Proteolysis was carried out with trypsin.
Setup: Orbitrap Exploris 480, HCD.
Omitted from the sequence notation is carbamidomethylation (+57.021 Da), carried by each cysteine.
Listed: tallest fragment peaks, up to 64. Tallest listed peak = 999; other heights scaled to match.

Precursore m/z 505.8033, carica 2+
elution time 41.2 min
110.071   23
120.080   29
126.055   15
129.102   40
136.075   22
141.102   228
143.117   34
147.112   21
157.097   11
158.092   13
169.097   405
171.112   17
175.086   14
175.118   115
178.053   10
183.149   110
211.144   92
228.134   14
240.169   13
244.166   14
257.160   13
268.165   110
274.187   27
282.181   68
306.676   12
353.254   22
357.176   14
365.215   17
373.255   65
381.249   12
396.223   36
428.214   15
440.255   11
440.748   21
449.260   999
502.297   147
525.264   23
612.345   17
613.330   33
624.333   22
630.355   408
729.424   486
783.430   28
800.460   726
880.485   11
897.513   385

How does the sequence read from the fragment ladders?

A neutral mass of 1009.592 Da follows from the precursor at m/z 505.8033 with charge 2+.

y ladder, read from the C-terminal end, beginning with water plus a proton (19.018):
y1 175.118: +156.100 = R
y2 274.187: +99.069 = V
y3 373.255: +99.068 = V
y4 502.297: +129.042 = E
y5 630.355: +128.058 = Q
y6 729.424: +99.069 = V
y7 800.460: +71.036 = A
y8 897.513: +97.053 = P
MH+ - last y ion: 113.09 = L/I

The b-ion series, read from the N-terminus, with a start of 1.007 (one proton):
b2 211.144: +210.137 = tentatively L/I + P, order unknown
b3 282.181: +71.037 = A
b4 381.249: +99.068 = V

Result: IPAVQEVVR, 1009.592 Da (calculated). The steps do not tell L from I, so the letters chosen there are not shown by the ladders.

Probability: 99%
Peak identities:
y8^2: 449.260
y7: 800.460
y6: 729.424
y5: 630.355
internal PA: 169.097
y8: 897.513
internal PA-CO: 141.102
y4: 502.297
y1: 175.118
internal PAV: 268.165
a2: 183.149
b2: 211.144
b3: 282.181
y3: 373.255
internal PAVQ: 396.223
internal AV-CO: 143.117
y5-NH3: 613.330
y7-NH3: 783.430
y2: 274.187
internal PAVQE: 525.264
internal PAVQEV: 624.333
a4: 353.254
y8-NH3^2: 440.748
internal AV: 171.112
y6^2: 365.215
y5-H2O: 612.345
internal AVQE: 428.214
internal VQE: 357.176
internal VQ: 228.134
y2-NH3: 257.160
y1-NH3: 158.092
y5-H2O^2: 306.676
b4: 381.249
y8-NH3: 880.485
y8-H2O^2: 440.255